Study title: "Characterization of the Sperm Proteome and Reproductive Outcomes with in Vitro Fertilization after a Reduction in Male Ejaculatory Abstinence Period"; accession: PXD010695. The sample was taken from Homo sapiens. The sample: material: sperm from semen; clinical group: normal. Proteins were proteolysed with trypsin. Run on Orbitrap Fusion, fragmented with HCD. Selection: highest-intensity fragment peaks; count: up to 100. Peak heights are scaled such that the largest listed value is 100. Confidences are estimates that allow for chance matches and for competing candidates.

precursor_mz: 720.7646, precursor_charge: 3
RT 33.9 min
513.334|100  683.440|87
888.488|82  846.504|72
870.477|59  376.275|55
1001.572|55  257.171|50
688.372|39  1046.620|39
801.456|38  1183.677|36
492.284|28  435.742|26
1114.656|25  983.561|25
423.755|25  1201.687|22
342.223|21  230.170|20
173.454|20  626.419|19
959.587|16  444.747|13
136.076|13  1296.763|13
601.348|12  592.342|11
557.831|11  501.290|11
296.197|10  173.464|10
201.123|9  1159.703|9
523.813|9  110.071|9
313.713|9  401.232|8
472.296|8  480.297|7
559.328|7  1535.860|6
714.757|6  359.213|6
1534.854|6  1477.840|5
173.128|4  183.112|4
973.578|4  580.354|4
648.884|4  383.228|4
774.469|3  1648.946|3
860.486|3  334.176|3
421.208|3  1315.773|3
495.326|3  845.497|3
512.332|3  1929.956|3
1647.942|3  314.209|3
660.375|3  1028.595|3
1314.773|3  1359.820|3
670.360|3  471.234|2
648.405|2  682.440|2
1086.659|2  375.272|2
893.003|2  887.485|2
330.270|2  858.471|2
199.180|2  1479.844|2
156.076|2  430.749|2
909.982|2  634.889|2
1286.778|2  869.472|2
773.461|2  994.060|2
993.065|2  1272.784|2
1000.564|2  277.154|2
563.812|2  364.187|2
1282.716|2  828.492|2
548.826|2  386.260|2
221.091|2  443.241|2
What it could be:
1. [TMT6plex]-ELSELSLLSLYGIHK[TMT6plex] 99%
PTMs: a TMT 6/10/11-plex tag on the N-terminus and a TMT 6/10/11-plex tag on K15; Monoisotopic mass: 2159.2608 Da; Mass error: +5.2 ppm; Explained intensity: 83%; Bond coverage: 14 of 14; Protein match: Prostatic acid phosphatase (ACP3, P15309); Taxon: Homo sapiens
Marked peaks: y1 = 376.275, y2 = 513.334, y2++ = 257.171, y3 = 626.419, y3++ = 313.713, y4 = 683.440, y4++ = 342.223, y5 = 846.504, y5++ = 423.755, y6 = 959.587, y6++ = 480.297, y7 = 1046.620, y7++ = 523.813, y8 = 1159.703, y8++ = 580.354, y9 = 1272.784, y10 = 1359.820, b1 = 359.213, b2 = 472.296, b3 = 559.328, b4 = 688.372, b5 = 801.456, b6 = 888.488, b7 = 1001.572, b8 = 1114.656, b9 = 1201.687, b10 = 1314.773, b11 = 1477.840, b12 = 1534.854, b13 = 1647.942, b14++ = 893.003, y2-H2O = 495.326, b4-H2O = 670.360, b6-H2O = 870.477, b7-H2O = 983.561, b9-H2O = 1183.677, b10-H2O = 1296.763, a4 = 660.375, a5 = 773.461, a7 = 973.578, a8 = 1086.659, a10 = 1286.778, precursor-H2O+++ = 714.757, int(LS-CO) = 173.128, int(LS-H2O) = 183.112, int(LS) = 201.123, int(YG) = 221.091, int(LY) = 277.154, int(LSL-H2O) = 296.197, int(LSL) = 314.209, int(LYG) = 334.176, int(SLY) = 364.187, int(SLYG) = 421.208, int(YGIH) = 471.234, H immonium = 110.071, Y immonium = 136.076, intact tag = 230.170, b10 M+1 = 1315.773, b12 M+1 = 1535.860, b13 M+1 = 1648.946